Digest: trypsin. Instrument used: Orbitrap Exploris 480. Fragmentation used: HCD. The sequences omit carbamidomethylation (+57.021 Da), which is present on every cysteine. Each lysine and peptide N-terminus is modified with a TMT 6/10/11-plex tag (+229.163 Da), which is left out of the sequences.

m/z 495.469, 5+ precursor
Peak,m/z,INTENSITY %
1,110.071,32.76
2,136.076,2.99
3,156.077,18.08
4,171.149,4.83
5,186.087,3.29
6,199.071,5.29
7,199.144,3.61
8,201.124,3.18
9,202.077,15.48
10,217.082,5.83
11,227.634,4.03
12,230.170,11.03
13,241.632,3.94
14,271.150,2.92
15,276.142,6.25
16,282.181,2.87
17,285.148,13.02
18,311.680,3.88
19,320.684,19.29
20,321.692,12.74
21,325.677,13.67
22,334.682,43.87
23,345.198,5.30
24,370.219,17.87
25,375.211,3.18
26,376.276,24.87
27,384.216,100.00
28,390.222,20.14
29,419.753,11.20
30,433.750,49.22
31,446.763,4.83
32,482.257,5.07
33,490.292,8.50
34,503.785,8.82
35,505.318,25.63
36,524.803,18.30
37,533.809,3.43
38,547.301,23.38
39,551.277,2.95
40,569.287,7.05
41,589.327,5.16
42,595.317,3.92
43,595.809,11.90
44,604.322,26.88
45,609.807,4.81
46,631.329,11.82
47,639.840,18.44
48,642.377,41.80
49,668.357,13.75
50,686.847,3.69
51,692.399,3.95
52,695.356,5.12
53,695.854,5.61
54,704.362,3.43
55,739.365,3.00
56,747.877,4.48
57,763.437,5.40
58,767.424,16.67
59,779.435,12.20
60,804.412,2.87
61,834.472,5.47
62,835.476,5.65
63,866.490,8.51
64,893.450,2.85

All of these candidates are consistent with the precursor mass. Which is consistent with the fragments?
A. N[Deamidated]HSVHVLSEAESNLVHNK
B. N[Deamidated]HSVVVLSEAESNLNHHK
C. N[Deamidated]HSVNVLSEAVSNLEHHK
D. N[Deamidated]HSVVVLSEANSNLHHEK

D, namely N[Deamidated]HSVVVLSEANSNLHHEK. Matching the b and y ions to the spectrum gives 8 for A, 19 for B, 13 for C and 26 for D.

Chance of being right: 99%
Marked peaks: 384.216: b5++, 433.750: b6++, 334.682: b4++, 642.377: y3+, 110.071: H immonium, 604.322: y8++, 505.318: y2+, 376.276: y1+, 547.301: y7++, 390.222: y4++, 639.840: y9++, 524.803: b8-H2O++, 767.424: b5+, 668.357: b4+, 325.677: b4-H2O++, 285.148: b3++, 321.692: y3++, 779.435: y4+, 595.809: y8-NH3++, 631.329: y9-NH3++, 230.170: cleaved tag, 503.785: y6++, 866.490: b6+, 490.292: b7++, 569.287: b3+, 276.142: b3-H2O++, 217.082: int. SE, 695.854: y10-NH3++, 345.198: b1+, 199.071: int. SE-H2O, 589.327: b9-H2O++, 695.356: y10-H2O++, 482.257: b2+, 171.149: int. VV-CO, 446.763: y5++, 747.877: y11++, 241.632: b2++, 595.317: y8-H2O++, 199.144: int. VV, 533.809: b8++, 704.362: y10++, 186.087: int. AN, 201.124: int. LS, 375.211: b5-H2O++, 739.365: y11-NH3++, 551.277: b3-H2O+